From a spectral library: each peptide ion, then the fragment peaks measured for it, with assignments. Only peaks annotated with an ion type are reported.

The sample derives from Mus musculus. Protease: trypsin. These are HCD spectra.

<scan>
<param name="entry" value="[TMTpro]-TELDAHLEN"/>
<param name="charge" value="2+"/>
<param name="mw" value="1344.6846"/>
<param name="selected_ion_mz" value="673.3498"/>
<mzs>181.108 209.103 215.139 223.155 229.118 243.134 244.093 251.150 322.187 362.182 375.187 380.193 406.262 451.230 477.254 486.259 495.219 512.246 535.305 542.801 566.257 583.283 598.318 607.322 648.389 664.344 664.836 763.414 806.458 834.450 943.517 971.511</mzs>
<intensities>0.030 0.071 0.036 0.028 0.010 0.069 0.027 0.056 0.044 0.021 0.023 0.016 0.026 0.029 0.018 0.717 0.013 0.056 0.067 0.221 0.017 0.067 0.016 0.336 0.043 0.056 0.121 0.543 0.039 1.000 0.043 0.095</intensities>
<assignment>"int(AH-CO)" "int(AH)" "int(EL-CO)" "int(HL-CO)" "int(LD)" "int(EL)" "y2-H2O" "int(HL)" "int(AHL)" "int(HLE-H2O)" "y3" "int(HLE)" "b1" "int(AHLE)" "b6-H2O²⁺" "b6²⁺" "y4-NH3" "y4" "b2" "b7²⁺" "y5-NH3" "y5" "b8-H2O²⁺" "b8²⁺" "b3" "precursor-H2O²⁺" "precursor-NH3²⁺" "b4" "a5" "b5" "a6" "b6"</assignment>
</scan>
Confidence in the match: 99%

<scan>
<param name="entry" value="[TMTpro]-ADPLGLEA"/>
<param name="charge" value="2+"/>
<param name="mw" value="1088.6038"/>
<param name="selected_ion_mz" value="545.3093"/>
<mzs>143.118 171.113 201.087 215.139 219.097 243.134 268.165 300.155 376.251 491.278 588.331 673.420 701.415 730.442 758.435 843.525 871.520</mzs>
<intensities>0.121 0.057 0.397 0.027 0.054 0.056 0.015 0.022 0.045 0.400 0.190 0.063 0.213 0.014 1.000 0.074 0.186</intensities>
<assignment>"int(LG-CO)" "int(LG)" "y2-H2O" "int(LE-CO)" "y2" "int(LE)" "int(PLG)" "int(GLE)" "b1" "b2" "b3" "a4" "b4" "a5" "b5" "a6" "b6"</assignment>
</scan>
Confidence in the match: 99%

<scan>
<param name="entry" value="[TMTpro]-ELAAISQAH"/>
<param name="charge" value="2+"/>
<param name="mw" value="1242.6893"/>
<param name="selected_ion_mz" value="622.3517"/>
<mzs>156.077 209.103 216.098 227.114 287.135 305.214 337.162 338.146 355.172 406.262 424.194 434.257 442.205 547.341 555.289 590.383 613.346 613.839 618.378 626.326 661.420 689.415 697.363 774.505 802.500 810.447 871.521 889.532 989.596 999.580 1017.590 1060.632 1070.622 1088.629</mzs>
<intensities>1.000 0.070 0.042 0.292 0.018 0.015 0.021 0.039 0.027 0.015 0.015 0.098 0.122 0.094 0.030 0.015 0.063 0.062 0.247 0.029 0.025 0.651 0.020 0.035 0.371 0.023 0.097 0.171 0.033 0.140 0.187 0.020 0.021 0.323</intensities>
<assignment>"y1" "y2-H2O" "int(SQ)" "y2" "int(SQA)" "tag ion" "y3-H2O" "y3-NH3" "y3" "a1" "y4-H2O" "b1" "y4" "b2" "y5" "a3" "precursor-H2O²⁺" "precursor-NH3²⁺" "b3" "y6" "a4" "b4" "y7" "a5" "b5" "y8" "b6-H2O" "b6" "a7" "b7-H2O" "b7" "a8" "b8-H2O" "b8"</assignment>
</scan>
Confidence in the match: 99%

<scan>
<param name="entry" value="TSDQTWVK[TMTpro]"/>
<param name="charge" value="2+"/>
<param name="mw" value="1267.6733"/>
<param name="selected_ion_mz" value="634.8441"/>
<mzs>159.092 161.092 171.076 189.087 203.066 212.103 230.113 244.093 260.139 270.124 286.103 288.134 304.114 305.214 313.114 327.130 331.125 345.140 404.177 414.162 432.172 451.320 474.286 515.210 516.192 533.220 550.388 625.839 701.289 719.299 719.441 736.467 800.356 819.505 837.515 948.546 965.574</mzs>
<intensities>0.067 0.074 0.038 0.115 0.030 0.039 0.032 0.125 0.033 0.021 0.079 0.058 0.057 0.026 0.019 0.058 0.038 0.058 0.018 0.058 0.087 1.000 0.030 0.094 0.020 0.084 0.948 0.023 0.078 0.032 0.018 0.734 0.029 0.023 0.358 0.025 0.020</intensities>
<assignment>"imm. W" "a2" "b2-H2O" "b2" "int(SD)" "int(QT-H2O)" "int(QT)" "int(DQ)" "int(TW-CO)" "int(TW-H2O)" "b3-H2O" "int(TW)" "b3" "tag ion" "int(SDQ-H2O)" "int(DQT-H2O)" "int(SDQ)" "int(DQT)" "a4" "b4-H2O" "b4" "y1" "y5-H2O²⁺" "b5-H2O" "b5-NH3" "b5" "y2" "precursor-H2O²⁺" "b6-H2O" "b6" "y3-NH3" "y3" "b7-H2O" "y4-H2O" "y4" "y5-NH3" "y5"</assignment>
</scan>
Confidence in the match: 99%

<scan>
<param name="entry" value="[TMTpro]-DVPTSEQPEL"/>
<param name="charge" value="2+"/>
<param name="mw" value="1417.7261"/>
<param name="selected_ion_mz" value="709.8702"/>
<mzs>181.097 189.087 197.128 199.071 199.107 209.092 217.082 227.102 240.098 243.134 258.108 261.144 305.214 340.186 345.140 355.161 358.197 415.182 420.241 468.245 491.315 519.309 543.241 616.362 689.414 699.399 717.410 776.447 786.431 804.441 905.489 915.473 933.484 1033.547 1043.531 1061.542</mzs>
<intensities>0.024 0.033 0.047 0.033 0.431 0.034 0.060 0.745 0.048 0.248 0.020 0.081 0.025 0.082 0.033 0.017 0.859 0.016 0.385 0.068 0.080 0.753 0.061 0.028 0.031 0.060 0.262 0.029 0.126 0.175 0.074 0.068 0.446 0.197 0.052 1.000</intensities>
<assignment>"int(PT-H2O)" "int(TS)" "int(VP)" "int(SE-H2O)" "int(PT)" "int(PE-H2O)" "int(SE)" "int(PE)" "int(EQ-H2O)" "y2-H2O" "int(EQ)" "y2" "tag ion" "y3-H2O" "int(SEQ)" "int(EQP)" "y3" "int(PTSE)" "b1" "y4-H2O" "a2" "b2" "int(PTSEQ)" "b3" "a4" "b4-H2O" "b4" "a5" "b5-H2O" "b5" "a6" "b6-H2O" "b6" "a7" "b7-H2O" "b7"</assignment>
</scan>
Confidence in the match: 99%